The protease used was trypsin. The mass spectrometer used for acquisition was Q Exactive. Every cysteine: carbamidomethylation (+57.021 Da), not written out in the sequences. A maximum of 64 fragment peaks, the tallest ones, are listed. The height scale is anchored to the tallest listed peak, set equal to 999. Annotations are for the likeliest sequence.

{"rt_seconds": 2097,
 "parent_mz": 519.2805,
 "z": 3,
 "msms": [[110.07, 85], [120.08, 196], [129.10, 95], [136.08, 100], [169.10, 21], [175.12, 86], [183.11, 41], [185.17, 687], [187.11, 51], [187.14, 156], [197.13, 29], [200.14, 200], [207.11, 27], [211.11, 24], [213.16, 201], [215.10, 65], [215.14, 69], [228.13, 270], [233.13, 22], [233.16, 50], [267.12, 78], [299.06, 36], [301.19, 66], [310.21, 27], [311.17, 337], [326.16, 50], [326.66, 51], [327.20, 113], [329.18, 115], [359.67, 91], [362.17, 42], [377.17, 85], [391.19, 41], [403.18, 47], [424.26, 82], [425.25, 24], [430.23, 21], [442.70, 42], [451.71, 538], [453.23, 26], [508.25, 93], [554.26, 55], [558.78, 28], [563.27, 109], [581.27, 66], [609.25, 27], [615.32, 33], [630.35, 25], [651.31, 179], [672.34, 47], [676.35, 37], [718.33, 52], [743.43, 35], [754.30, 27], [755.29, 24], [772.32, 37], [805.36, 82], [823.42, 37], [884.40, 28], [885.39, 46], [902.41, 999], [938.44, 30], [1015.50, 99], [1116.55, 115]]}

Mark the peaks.
175.12 [y1], 581.27 [y5], 718.33 [y6], 359.67 [y6^2], 805.36 [y7], 403.18 [y7^2], 902.41 [y8], 451.71 [y8^2], 1015.50 [y9], 508.25 [y9^2], 1116.55 [y10], 558.78 [y10^2], 615.32 [y11^2], 672.34 [y12^2], 213.16 [b2], 327.20 [b3], 884.40 [y8-18], 885.39 [y8-17], 442.70 [y8-18^2], 185.17 [a2], 187.14 [int LT-28], 197.13 [int LT-18], 200.14 [int IN-28], 215.14 [int LT], 228.13 [int IN], 311.17 [int NLT-18], 329.18 [int NLT], 110.07 [imm H], 136.08 [imm Y]

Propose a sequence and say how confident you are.
* VINLTIPSHEGGYR (very strong, 99%)

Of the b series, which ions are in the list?
b2 and b3.

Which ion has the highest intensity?
Ion y8 is the peak at m/z 902.41: the last 8 residues (PSHEGGYR), charge 1+.